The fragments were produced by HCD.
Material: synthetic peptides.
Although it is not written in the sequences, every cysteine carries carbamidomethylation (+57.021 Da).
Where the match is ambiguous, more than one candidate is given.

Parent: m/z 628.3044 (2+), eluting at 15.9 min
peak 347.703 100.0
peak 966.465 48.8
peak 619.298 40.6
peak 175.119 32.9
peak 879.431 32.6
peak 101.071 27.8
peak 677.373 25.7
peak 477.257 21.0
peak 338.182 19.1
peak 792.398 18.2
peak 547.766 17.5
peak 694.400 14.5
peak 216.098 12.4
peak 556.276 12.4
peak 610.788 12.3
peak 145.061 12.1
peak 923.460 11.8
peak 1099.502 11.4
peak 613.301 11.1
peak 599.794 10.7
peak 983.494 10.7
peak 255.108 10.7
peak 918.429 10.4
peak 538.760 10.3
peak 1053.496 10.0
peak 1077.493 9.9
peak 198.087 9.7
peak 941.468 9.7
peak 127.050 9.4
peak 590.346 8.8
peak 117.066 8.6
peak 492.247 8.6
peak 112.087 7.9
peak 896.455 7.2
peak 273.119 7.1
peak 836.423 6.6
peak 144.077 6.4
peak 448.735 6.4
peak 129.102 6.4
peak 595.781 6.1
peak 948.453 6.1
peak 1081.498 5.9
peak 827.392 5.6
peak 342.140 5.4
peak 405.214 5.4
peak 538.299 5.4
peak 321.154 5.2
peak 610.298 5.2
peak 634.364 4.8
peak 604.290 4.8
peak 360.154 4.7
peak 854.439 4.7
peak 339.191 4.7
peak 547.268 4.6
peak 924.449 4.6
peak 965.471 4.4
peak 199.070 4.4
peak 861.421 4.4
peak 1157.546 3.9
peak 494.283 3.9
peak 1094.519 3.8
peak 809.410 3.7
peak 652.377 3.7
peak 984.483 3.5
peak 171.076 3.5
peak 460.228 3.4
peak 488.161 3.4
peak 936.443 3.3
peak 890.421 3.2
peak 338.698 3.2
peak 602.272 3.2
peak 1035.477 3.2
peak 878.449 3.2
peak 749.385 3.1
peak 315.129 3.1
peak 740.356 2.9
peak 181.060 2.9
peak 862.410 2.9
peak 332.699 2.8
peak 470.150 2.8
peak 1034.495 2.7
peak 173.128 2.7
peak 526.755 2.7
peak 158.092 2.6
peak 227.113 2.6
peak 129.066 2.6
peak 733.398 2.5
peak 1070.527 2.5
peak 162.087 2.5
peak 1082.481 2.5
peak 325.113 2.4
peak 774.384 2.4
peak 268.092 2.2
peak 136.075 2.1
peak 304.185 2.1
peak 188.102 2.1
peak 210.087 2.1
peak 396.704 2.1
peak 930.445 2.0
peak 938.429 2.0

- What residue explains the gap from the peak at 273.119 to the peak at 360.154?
  The step is 87.035; serine (S) has residue mass 87.032 and matches it.

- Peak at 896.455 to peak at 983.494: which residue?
  The interval measures 87.039 and matches serine (S), residue mass 87.032.

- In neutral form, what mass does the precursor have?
  The expression (m/z − 1.00728) × 2 evaluates to 1254.594 Da.

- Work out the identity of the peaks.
  y5^2+ = 347.703 | y8-17 = 966.465 | precursor-18^2+ = 619.298 | y1 = 175.119 | y7-17 = 879.431 | Q immonium = 101.071 | y5-17 = 677.373 | y3-17 = 477.257 | y2 = 338.182 | y6-17 = 792.398 | y9-17^2+ = 547.766 | y5 = 694.400 | int. SQ = 216.098 | y9^2+ = 556.276 | b2 = 145.061 | y10^2+ = 599.794 | y8 = 983.494 | b3-18 = 255.108 | b9 = 918.429 | a10 = 1053.496 | int. SQ-18 = 198.087 | b2-18 = 127.050 | y4-17 = 590.346 | a2 = 117.066 | y8^2+ = 492.247 | R-17 immonium = 112.087 | y7 = 896.455 | b3 = 273.119 | y7^2+ = 448.735 | b10 = 1081.498 | b4-18 = 342.140 | y6^2+ = 405.214 | y2-17 = 321.154 | b4 = 360.154 | y5-17^2+ = 339.191 | y9-18^2+ = 547.268 | y8-18 = 965.471 | y3 = 494.283 | y9-17 = 1094.519 | y5-18^2+ = 338.698 | y7-18 = 878.449 | y1-17 = 158.092 | Y immonium = 136.075 | int. SQ-28 = 188.102 | y6-17^2+ = 396.704

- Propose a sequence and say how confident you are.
  GSQSSDSIRYR
ID confidence: 0.99

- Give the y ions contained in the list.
  y1, y2, y3, y5, y6, y7, y8, y9 and y10.